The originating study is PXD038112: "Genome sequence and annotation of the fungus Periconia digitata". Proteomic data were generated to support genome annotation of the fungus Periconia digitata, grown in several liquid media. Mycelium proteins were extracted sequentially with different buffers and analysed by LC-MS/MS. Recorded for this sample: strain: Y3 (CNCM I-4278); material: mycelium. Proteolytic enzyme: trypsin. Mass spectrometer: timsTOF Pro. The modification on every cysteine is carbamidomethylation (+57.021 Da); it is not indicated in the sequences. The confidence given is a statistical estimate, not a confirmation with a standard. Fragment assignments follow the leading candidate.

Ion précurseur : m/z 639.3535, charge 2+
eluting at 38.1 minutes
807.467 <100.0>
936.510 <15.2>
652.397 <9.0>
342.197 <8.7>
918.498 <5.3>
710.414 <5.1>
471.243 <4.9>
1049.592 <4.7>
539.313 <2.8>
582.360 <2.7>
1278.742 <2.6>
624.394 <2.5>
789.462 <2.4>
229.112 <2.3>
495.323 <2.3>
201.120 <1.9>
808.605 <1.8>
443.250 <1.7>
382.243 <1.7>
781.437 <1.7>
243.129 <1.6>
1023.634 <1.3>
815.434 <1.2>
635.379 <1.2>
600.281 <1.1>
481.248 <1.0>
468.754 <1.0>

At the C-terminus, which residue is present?
Histidine, i.e. H.

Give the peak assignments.
201.120 is a2, 342.197 is b3, 382.243 is y3, 443.250 is a4, 468.754 is y9^2+, 471.243 is b4, 495.323 is y4, 539.313 is PGASIL internal, 582.360 is y5, 635.379 is y6-H2O, 710.414 is y7, 789.462 is y8-H2O, 807.467 is y8, 918.498 is y9-H2O, 936.510 is y9, 1049.592 is y10

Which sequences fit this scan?
DLLEPGASILLH (confidence 99%)

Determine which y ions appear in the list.
y3, y4, y5, y7, y8, y9 and y10.

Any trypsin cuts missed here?
Missed cleavages: none.